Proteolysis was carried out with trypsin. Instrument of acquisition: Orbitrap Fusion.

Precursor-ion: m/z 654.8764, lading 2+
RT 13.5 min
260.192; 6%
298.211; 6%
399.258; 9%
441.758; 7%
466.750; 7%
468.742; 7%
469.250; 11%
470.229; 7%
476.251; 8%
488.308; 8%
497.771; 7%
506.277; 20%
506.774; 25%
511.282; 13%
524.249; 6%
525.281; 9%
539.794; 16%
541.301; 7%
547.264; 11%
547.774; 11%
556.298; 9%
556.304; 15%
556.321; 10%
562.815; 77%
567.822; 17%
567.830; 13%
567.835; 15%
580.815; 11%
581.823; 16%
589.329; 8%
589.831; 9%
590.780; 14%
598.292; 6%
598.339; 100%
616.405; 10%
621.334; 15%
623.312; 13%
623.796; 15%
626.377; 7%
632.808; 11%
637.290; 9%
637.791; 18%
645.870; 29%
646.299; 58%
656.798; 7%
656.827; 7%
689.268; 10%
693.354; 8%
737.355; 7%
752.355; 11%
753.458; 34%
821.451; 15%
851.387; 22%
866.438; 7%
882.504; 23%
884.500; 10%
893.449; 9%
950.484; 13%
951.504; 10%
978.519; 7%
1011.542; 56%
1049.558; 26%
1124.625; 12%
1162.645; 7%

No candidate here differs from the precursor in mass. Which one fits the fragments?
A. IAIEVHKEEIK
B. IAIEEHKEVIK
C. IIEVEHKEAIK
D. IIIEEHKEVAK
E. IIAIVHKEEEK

B, namely IAIEEHKEVIK. Matching the b and y ions to the spectrum gives 12 for A, 19 for B, 6 for C, 3 for D and 6 for E.

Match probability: 99%
Ions assigned: 298.211 b3 | 441.758 y7 2+ | 466.750 b8-H2O 2+ | 488.308 y4 | 497.771 y8-NH3 2+ | 506.277 y8 2+ | 506.774 y8 2+ isotope | 525.281 b9 2+ | 556.298 b5 | 562.815 y9 2+ | 581.823 b10 2+ | 589.329 y10-H2O 2+ | 589.831 y10-NH3 2+ | 598.339 y10 2+ | 616.405 y5 | 645.870 p-H2O 2+ | 693.354 b6 | 753.458 y6 | 821.451 b7 | 882.504 y7 | 950.484 b8 | 1011.542 y8 | 1049.558 b9 | 1124.625 y9 | 1162.645 b10